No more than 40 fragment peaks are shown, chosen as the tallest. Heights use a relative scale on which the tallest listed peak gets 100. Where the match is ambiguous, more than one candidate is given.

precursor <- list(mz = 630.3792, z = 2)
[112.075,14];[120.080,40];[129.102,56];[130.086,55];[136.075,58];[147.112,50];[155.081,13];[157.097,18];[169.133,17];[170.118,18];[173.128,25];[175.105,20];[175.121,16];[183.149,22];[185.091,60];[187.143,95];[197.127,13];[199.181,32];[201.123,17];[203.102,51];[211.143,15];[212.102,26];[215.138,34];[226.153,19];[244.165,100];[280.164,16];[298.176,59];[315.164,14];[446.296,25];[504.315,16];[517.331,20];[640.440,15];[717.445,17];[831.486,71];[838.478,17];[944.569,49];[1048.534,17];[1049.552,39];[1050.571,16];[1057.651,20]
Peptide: TTLLNSLASLVK 99%
Precursor mass error: -4.6 ppm
Matched intensity: 44%
Bonds covered: 7 of 11
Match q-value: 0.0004
Observed mass: 1258.744 Da
Order taken from the database: S6-L7, S9-V11
Fragment annotation: 129.102 is y1-H2O, 130.086 is y1-NH3, 147.112 is y1, 175.105 is a2, 185.091 is b2-H2O, 203.102 is b2, 298.176 is b3-H2O, 315.164 is int LNS, 446.296 is y4, 517.331 is y5, 717.445 is y7, 831.486 is y8, 944.569 is y9, 1057.651 is y10

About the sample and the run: Protein cleavage by trypsin. MS/MS on Orbitrap Exploris 480, fragmentation by HCD.